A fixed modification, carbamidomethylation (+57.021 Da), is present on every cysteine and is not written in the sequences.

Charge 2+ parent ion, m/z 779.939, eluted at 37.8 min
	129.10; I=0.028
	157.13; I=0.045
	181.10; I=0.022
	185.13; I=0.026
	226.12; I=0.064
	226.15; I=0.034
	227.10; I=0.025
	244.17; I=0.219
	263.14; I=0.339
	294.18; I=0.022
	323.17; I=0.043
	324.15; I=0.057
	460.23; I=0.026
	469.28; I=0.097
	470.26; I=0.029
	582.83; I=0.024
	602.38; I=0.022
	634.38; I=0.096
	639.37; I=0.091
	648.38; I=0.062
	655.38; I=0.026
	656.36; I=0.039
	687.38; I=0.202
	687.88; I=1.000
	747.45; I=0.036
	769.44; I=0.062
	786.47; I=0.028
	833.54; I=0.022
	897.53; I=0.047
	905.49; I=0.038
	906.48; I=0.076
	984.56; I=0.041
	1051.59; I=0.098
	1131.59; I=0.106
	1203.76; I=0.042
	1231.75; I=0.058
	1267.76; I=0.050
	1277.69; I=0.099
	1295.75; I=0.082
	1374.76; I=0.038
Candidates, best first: {"ALPPQ[Deamidated]PLWSVPQPK": "very likely, 90%"}
Calculated mass: 1557.8555 Da
Matched intensity: 53%
Cleavages seen: 6 of 13
Observed mass: 1557.863 Da
Identified fragments:
ion	m/z
y2	244.17
y4	469.28
y6	655.38
y9	1051.59
y11	1277.69
y12	1374.76
y12 2+	687.88
b2	185.13
y1-H2O	129.10
y2-H2O	226.15
a2	157.13
int. PQ	226.12
int. PQ[Deamidated]	227.10
int. PQP	323.17
int. PPQ[Deamidated]	324.15

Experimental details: The biological source of the sample is Homo sapiens. Breast milk peptide extracts analysed by HPLC-high resolution MS/MS on a Q Exactive instrument; peptides matched to bovine milk proteins. For these spectra the fragmentation method was HCD.